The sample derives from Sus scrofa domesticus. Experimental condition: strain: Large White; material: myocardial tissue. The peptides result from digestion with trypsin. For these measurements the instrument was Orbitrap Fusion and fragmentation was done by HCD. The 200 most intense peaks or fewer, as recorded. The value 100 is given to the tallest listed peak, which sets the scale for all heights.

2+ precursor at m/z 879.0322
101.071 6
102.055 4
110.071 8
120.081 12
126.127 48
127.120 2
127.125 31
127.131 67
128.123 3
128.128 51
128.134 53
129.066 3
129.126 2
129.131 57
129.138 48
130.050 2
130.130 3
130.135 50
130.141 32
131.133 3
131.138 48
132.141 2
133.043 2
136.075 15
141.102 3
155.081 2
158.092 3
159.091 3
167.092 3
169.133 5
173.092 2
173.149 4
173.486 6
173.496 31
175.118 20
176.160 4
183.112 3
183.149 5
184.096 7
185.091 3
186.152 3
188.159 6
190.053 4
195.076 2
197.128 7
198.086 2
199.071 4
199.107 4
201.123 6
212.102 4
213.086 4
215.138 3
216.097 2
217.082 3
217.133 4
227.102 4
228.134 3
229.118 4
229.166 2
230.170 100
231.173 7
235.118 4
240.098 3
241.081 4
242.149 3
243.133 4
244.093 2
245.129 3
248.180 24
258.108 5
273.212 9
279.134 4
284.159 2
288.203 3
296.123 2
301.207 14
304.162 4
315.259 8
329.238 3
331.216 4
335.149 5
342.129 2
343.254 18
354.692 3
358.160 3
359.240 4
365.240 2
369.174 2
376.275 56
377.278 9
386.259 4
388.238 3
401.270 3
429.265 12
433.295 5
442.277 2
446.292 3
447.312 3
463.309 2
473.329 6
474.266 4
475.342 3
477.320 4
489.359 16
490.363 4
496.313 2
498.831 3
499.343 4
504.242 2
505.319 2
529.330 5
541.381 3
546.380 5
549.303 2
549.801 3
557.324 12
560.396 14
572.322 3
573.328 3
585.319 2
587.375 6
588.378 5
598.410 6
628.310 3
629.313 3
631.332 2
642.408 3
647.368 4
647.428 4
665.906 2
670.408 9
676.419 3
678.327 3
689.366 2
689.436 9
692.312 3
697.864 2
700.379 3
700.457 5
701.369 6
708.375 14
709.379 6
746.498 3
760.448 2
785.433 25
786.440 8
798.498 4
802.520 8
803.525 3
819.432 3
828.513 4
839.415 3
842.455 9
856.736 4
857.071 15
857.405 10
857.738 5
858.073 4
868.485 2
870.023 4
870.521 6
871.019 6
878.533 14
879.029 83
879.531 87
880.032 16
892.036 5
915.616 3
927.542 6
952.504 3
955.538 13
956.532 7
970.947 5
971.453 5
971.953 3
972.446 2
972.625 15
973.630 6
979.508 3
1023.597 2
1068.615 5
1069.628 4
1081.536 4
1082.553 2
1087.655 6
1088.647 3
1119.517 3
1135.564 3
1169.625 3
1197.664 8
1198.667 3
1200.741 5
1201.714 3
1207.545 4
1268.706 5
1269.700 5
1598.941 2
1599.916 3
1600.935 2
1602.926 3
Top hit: (+229.16)-AQQLDGLLEALK(+229.16) (confidence 99%)
Elemental formula: C73[13C]8H139N17[15N]2O23 | Mass error: -0.1 ppm | Explained intensity: 64% | Cleavages seen: 11 of 11 | Neutral mass: 1756.050 Da | Order not shown by the fragments: none
Ion assignments: whole tag at 230.170, parent²⁺ 13C at 879.531, parent²⁺ at 879.029, tag reporter at 127.131, tag reporter at 129.131, y1 at 376.275, tag reporter at 128.134, tag reporter at 128.128, tag reporter at 130.135, tag reporter at 129.138, tag reporter at 126.127, tag reporter at 131.138, tag reporter at 130.141, tag reporter at 127.125, b5 at 785.433, y2 at 489.359, parent²⁺ 13C2 at 880.032, y7 at 972.625, b1 at 301.207, y3 at 560.396, b7 at 955.538, b2 at 429.265, b3 at 557.324, y1 13C at 377.278, b6 at 842.455, b4 at 670.408, a1 at 273.212, y4 at 689.436, y5 at 802.520, b5 13C at 786.440, b9 at 1197.664, whole tag 13C at 231.173, imm(Q) at 101.071, y8 at 1087.655, a7 at 927.542, y7 13C at 973.630, parent-NH3²⁺ at 870.521, parent-NH3²⁺ 13C at 871.019, y9 at 1200.741, b8 at 1068.615, b10 13C at 1269.700, b10 at 1268.706, a3 at 529.330, imm(E) at 102.055, y2 13C at 490.363, b8 13C at 1069.628, parent-H2O²⁺ at 870.023, y5 13C at 803.525, a4 at 642.408, tag reporter at 131.133, y6 at 915.616, b9 13C at 1198.667, tag reporter at 130.130, a2 at 401.270, tag reporter at 128.123, tag reporter at 129.126, tag reporter at 127.120, tag reporter 13C at 132.141